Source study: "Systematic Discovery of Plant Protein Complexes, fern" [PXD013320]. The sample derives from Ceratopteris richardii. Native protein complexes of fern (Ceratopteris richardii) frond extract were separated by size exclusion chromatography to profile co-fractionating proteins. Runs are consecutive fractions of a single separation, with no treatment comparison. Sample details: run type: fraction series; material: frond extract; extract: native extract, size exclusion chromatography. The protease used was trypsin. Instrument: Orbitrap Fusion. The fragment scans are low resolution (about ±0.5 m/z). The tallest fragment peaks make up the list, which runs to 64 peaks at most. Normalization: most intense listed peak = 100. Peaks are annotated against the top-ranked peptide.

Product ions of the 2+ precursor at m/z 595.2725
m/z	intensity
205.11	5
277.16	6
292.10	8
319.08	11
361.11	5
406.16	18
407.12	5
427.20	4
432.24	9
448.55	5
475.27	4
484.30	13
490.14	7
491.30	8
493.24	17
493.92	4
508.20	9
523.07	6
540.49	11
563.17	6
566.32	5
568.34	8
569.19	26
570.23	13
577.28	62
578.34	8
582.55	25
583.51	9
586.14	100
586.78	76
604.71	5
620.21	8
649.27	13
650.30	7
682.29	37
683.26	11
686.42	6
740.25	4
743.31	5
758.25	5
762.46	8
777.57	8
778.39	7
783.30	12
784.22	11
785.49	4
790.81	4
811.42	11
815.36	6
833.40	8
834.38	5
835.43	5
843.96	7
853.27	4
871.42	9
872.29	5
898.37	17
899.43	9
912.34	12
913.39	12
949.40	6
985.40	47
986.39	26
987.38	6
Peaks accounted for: 319.08 (y3); 432.24 (y4); 682.29 (y6); 811.42 (y7); 406.16 (y7^2); 898.37 (y8); 985.40 (y9); 493.24 (y9^2); 205.11 (b2); 292.10 (b3); 508.20 (b5); 758.25 (b7); 871.42 (b8); 986.39 (b9); 484.30 (y9-18^2); 361.11 (b4-18); 490.14 (b5-18); 740.25 (b7-18); 853.27 (b8-18); 577.28 (b6-18 or y5-18); 586.14 (prec-18^2); 683.26 (y6 iso1); 872.29 (b8 iso1); 899.43 (y8 iso1); 987.38 (b9 iso1)
Likeliest peptide: GFSSESYIDGK (99%)
Chemical formula: C52H76N12O20; Theoretical neutral mass: 1188.5299 Da; Mass error: +0.5 ppm; Matched intensity: 54%; Bonds covered: 7 of 10; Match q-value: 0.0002; From protein: 3-oxoacyl-[acyl-carrier-protein] synthase I, chloroplastic (KP509_22G047800, A0A8T2S7H5); Location: 115-125; Organism: Ceratopteris richardii; Measured neutral mass: 1188.530 Da; Order not shown by the fragments: G1-F2, S6-Y7, G10-K11